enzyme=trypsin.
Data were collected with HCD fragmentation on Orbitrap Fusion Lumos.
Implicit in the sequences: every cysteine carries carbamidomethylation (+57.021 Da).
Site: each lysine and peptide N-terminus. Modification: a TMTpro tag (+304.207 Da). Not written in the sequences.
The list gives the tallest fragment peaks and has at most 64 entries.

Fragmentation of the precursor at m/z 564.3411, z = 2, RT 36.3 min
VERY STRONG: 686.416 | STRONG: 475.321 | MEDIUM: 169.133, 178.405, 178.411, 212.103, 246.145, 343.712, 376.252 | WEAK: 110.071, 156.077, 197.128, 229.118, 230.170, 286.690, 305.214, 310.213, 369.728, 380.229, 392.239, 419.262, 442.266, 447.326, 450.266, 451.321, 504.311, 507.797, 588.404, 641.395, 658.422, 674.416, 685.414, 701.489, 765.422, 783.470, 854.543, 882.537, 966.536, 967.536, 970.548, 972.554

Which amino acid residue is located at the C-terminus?
That is asparagine (N).

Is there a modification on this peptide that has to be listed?
No modification to report.

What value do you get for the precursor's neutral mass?
1126.668 Da, found by subtracting 1.00728 from the m/z and multiplying the difference by 2.

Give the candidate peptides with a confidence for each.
{"AVPNPVIN": 0.95}

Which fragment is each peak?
{"246.145": "y2", "442.266": "y4", "376.252": "b1", "475.321": "b2", "686.416": "b4", "783.470": "b5", "882.537": "b6", "229.118": "y2-NH3", "447.326": "a2", "658.422": "a4", "854.543": "a6", "169.133": "internal VP-CO", "197.128": "internal VP", "212.103": "internal PN", "310.213": "internal PVI", "305.214": "tag ion"}

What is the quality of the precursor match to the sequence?
The expected m/z is 564.3408, making the error +0.5 ppm.